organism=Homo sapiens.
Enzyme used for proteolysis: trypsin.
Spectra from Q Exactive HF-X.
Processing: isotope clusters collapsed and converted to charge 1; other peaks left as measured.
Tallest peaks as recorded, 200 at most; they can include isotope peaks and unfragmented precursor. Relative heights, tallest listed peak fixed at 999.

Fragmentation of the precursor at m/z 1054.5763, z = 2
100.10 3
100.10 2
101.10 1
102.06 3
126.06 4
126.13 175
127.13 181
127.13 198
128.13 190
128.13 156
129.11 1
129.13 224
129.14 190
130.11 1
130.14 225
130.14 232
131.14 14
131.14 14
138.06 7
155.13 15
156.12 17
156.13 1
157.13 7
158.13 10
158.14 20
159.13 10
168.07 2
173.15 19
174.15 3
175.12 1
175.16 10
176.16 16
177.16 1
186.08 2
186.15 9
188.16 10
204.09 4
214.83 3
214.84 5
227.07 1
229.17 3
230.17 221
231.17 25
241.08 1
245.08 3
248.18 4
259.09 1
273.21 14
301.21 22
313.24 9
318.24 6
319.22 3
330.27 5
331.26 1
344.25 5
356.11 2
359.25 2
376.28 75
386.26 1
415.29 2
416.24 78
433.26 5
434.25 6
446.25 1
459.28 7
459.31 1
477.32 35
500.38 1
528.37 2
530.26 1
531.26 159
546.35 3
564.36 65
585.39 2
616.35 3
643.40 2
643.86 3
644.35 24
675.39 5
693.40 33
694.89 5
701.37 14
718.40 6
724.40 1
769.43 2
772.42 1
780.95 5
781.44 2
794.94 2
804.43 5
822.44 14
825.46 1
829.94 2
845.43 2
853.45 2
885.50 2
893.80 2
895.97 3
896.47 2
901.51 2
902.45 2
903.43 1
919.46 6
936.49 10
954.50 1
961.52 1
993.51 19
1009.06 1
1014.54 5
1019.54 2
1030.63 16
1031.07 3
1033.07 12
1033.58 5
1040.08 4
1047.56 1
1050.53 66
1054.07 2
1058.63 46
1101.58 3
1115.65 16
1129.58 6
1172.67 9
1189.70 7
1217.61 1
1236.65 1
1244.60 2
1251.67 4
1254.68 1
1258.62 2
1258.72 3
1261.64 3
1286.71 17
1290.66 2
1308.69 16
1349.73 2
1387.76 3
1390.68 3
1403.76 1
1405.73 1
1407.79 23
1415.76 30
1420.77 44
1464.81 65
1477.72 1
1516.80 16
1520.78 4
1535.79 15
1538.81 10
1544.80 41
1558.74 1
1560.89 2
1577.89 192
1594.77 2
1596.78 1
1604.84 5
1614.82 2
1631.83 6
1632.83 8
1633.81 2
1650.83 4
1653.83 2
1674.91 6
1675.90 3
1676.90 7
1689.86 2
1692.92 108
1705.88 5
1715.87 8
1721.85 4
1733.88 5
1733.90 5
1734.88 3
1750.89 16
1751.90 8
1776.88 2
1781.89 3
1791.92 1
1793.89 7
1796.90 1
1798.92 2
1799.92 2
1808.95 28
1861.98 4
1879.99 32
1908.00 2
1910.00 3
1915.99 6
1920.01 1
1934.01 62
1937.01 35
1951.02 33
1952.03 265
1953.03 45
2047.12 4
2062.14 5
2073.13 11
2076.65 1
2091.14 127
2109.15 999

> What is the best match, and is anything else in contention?
[TMT6plex]-ADDLGK[TMT6plex]GGNEESTK[TMT6plex], confident, 99%

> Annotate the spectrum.
mz,ion
376.28,y1
477.32,y2
564.36,y3
693.40,y4
822.44,y5
936.49,y6
993.51,y7
1050.53,y8
1407.79,y9
1464.81,y10
1577.89,y11
1692.92,y12
301.21,b1
416.24,b2
531.26,b3
644.35,b4
701.37,b5
1058.63,b6
1115.65,b7
1172.67,b8
1286.71,b9
643.86,b9^2
1415.76,b10
1544.80,b11
1631.83,b12
359.25,y1-NH3
459.31,y2-H2O
546.35,y3-H2O
675.39,y4-H2O
804.43,y5-H2O
919.46,y6-NH3
780.95,y11-NH3^2
1674.91,y12-H2O
1715.87,b13-NH3
273.21,a1
616.35,a4
1030.63,a6
1258.72,a9
1387.76,a10
1516.80,a11
528.37,int(LGK[TMT6plex])
585.39,int(LGK[TMT6plex]G)
643.40,int(DLGK[TMT6plex])
102.06,E immonium
230.17,whole tag
126.13,reporter
127.13,reporter
127.13,reporter
128.13,reporter
128.13,reporter
129.13,reporter
129.14,reporter
130.14,reporter
130.14,reporter
131.14,reporter
131.14,reporter
231.17,whole tag+i
781.44,y11-NH3^2+i
1632.83,b12+i

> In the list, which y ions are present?
y1, y2, y3, y4, y5, y6, y7, y8, y9, y10, y11 and y12.

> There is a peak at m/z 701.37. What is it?
m/z 701.37 is assigned as b5, that is, the first 5 residues (ADDLG), charge 1+.

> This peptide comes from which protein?
Superoxide dismutase [Cu-Zn] (SOD1, P00441), residues 124 to 137.